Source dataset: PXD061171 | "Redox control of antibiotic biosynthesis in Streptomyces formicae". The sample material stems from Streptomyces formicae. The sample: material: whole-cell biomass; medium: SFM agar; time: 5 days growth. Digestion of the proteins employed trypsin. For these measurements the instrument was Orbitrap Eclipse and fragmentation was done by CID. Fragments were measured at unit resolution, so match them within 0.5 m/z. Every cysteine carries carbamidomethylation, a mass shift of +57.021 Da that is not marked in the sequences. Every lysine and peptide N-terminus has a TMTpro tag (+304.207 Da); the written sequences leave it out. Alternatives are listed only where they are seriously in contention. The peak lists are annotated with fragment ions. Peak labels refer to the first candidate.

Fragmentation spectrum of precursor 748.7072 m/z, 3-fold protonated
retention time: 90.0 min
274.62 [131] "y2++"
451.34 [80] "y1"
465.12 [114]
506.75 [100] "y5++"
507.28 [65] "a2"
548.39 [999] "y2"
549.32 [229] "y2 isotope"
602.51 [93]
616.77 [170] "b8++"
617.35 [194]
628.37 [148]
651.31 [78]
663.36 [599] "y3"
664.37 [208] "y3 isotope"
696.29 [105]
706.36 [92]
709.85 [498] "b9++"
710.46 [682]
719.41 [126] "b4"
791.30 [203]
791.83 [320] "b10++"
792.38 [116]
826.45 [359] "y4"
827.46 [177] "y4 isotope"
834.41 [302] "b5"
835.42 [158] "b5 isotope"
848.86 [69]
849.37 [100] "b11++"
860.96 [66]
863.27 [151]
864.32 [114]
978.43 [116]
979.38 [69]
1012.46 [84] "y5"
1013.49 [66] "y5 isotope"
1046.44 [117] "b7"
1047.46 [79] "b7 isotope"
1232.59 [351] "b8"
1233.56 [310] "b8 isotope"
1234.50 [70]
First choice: DDLADPDWWYDPK 0.99
Modified residues: only the fixed ones; Molecular formula: C92[13C]14H148N18[15N]4O31; Calculated monoisotopic mass: 2243.1032 Da; Error: -1.5 ppm; Matched intensity: 69%; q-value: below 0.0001; From protein: Uncharacterized protein (KY5_0160c, A0A291Q100); Residues: 86-98; Protein's organism: Streptomyces formicae; Residues the ladder does not order: D1-A4, P6-D7